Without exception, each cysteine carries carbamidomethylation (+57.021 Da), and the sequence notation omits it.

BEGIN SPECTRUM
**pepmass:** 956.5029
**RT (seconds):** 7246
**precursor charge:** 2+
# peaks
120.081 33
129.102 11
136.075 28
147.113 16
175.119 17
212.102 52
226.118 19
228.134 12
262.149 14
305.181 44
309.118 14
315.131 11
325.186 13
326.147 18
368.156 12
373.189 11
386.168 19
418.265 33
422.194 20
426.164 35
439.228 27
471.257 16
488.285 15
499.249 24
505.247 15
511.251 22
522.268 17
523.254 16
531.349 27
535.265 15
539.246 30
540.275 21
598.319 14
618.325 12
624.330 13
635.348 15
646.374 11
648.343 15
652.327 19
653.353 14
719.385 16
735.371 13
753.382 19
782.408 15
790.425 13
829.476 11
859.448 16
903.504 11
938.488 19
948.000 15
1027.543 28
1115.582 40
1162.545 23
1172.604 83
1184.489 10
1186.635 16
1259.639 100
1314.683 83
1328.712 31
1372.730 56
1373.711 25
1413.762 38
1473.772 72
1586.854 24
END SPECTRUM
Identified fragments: y1 +R (175.119), y2 +S (262.149), y4 +LC (535.265), y5 +L (648.343), y6 +A (719.385), y7 +A (790.425), y8 +L (903.504), y10 +PD (1115.582), y11 +G (1172.604), y12 +S (1259.639), y13 +L (1372.730), y14 +T (1473.772), y15 +L (1586.854), b2 +NP (212.102), b3 +N (326.147), b4 +L (439.228), b5 +T (540.275), b6 +L (653.353), b3-NH3 (309.118), b5-H2O (522.268), b5-NH3 (523.254), b6-H2O (635.348), internal NL (228.134), internal PNL (325.186)
Top candidate: NPNLTLSGPDLAALLCSR
P(correct): 0.99
Modified residues: only the fixed ones; Molecular formula: C81H138N24O27S; Precursor neutral mass: 1910.991 Da

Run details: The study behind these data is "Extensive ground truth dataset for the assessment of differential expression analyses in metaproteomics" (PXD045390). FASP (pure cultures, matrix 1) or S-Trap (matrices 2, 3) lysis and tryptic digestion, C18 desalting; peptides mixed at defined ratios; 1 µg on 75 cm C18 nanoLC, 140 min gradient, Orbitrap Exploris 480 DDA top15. Digest: trypsin. Recorded with HCD fragmentation (instrument: Orbitrap Exploris 480).